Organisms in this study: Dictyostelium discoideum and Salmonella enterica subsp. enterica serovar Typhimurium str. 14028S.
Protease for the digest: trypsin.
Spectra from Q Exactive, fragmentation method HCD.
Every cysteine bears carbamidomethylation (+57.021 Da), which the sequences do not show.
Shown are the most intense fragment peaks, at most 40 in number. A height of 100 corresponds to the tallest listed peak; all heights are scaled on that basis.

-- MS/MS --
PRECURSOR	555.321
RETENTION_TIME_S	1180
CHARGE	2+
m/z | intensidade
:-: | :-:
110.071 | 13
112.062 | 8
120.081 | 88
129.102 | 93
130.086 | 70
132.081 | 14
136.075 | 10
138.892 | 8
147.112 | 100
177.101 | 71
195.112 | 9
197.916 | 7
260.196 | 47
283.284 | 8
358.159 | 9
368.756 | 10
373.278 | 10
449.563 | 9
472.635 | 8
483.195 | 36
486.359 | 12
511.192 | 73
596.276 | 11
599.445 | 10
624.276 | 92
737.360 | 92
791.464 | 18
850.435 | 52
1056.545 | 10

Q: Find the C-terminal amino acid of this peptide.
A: K (lysine).

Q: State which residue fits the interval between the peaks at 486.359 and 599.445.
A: The observed gap, 113.086, agrees with the residue mass of leucine or isoleucine (L/I), 113.084.

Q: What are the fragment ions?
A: 147.11: y1 +K | 260.20: y2 +L | 373.28: y3 +L | 486.36: y4 +L | 599.45: y5 +L | 368.76: y6²⁺ +H | 511.19: b4 | 624.28: b5 +L | 737.36: b6 +L | 850.44: b7 +L | 129.10: y1-H2O | 130.09: y1-NH3 | 483.20: a4 | 596.28: a5 | 110.07: immonium H | 120.08: immonium F

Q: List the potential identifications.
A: (pyro)-QFDHLLLLK (0.99)

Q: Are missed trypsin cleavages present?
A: No.

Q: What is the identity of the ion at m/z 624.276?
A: The peak at m/z 624.276 is the ion b5, which here means the first 5 residues (QFDHL), charge 1+.

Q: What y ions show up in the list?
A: y1, y2, y3, y4, y5 and y6.